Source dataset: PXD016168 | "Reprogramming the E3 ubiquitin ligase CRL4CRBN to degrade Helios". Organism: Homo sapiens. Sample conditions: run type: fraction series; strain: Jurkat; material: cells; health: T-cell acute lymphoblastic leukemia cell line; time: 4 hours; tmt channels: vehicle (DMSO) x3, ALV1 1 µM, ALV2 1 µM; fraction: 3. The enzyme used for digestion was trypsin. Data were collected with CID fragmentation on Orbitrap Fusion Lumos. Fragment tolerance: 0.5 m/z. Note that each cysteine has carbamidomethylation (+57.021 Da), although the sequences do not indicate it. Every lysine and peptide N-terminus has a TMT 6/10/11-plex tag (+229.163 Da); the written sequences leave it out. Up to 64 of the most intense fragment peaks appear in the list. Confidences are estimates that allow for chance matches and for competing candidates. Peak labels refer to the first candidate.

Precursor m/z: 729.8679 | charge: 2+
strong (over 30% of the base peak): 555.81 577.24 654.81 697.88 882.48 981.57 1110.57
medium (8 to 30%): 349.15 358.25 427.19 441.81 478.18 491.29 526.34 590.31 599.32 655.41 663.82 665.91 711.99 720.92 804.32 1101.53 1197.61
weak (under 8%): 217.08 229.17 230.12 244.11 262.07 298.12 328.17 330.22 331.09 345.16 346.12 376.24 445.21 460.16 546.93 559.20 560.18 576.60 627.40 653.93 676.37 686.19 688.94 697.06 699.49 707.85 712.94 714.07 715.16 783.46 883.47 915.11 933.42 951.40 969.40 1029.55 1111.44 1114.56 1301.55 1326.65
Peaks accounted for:
262.07	y2
349.15	y3
478.18	y4
577.24	y5
676.37	y6
804.32	y8
933.42	y9
1101.53	y11
358.25	b1
526.34	b3
655.41	b4
783.46	b6
882.48	b7
981.57	b8
1110.57	b9
1197.61	b10
1326.65	b11
244.11	y2-H2O
460.16	y4-H2O
559.20	y5-H2O
330.22	a1
427.19	a2
720.92	precursor-H2O^2+
883.47	b7 M+1
1111.44	b9 M+1
Peptide matches: {"QPAEAGVVESEN": "99%"}
Modified residues: only the fixed ones
Precursor error: +0.8 ppm
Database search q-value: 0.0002
Protein: Centromere protein S (CENPS, Q8N2Z9)
Organism: Homo sapiens
Residues the ladder does not order: P2-A3, A5-G6